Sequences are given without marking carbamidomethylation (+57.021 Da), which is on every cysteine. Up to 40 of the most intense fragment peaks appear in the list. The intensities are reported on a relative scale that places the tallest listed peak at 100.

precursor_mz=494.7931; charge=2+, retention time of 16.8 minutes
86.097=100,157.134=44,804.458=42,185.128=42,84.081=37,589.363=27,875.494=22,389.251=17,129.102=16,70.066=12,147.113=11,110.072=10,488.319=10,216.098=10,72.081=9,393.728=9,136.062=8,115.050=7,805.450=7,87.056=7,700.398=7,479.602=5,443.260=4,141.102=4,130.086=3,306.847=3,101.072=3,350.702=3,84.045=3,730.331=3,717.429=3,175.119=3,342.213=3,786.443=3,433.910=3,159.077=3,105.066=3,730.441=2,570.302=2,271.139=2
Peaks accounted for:
  147.113 y1
  389.251 y2
  488.319 y3
  589.363 y4
  717.429 y5
  804.458 y6
  875.494 y7
  185.128 b2
  129.102 y1-H2O
  130.086 y1-NH3
  700.398 y5-NH3
  350.702 y5-NH3^2
  786.443 y6-H2O
  393.728 y6-H2O^2
  157.134 a2
  159.077 internal AS
  216.098 internal SQ
  342.213 internal VK[GG]
  443.260 internal TVK[GG]
  72.081 imm. V
  84.045 imm. Q-NH3
  84.081 imm. K-NH3
  86.097 imm. L/I
  101.072 imm. Q
Candidate: IASQTVK[GG]K
P(correct): 0.99
Other possibilities: none close
Modifications: a diglycine remnant of ubiquitin on K7
Elemental formula: C42H77N13O14
Intensity explained: 84%
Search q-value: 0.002
From protein: Proteasome subunit beta type-5 (Psmb5, O55234)
Neutral mass: 987.572 Da

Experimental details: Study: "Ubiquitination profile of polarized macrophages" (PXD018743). Organism: Mus musculus. Sample details: material: macrophages; treatment: lipopolysaccharide; extract: K-ε-GG ubiquitin remnant peptide enrichment. Cleaved with trypsin. Recorded with HCD fragmentation (instrument: Q Exactive).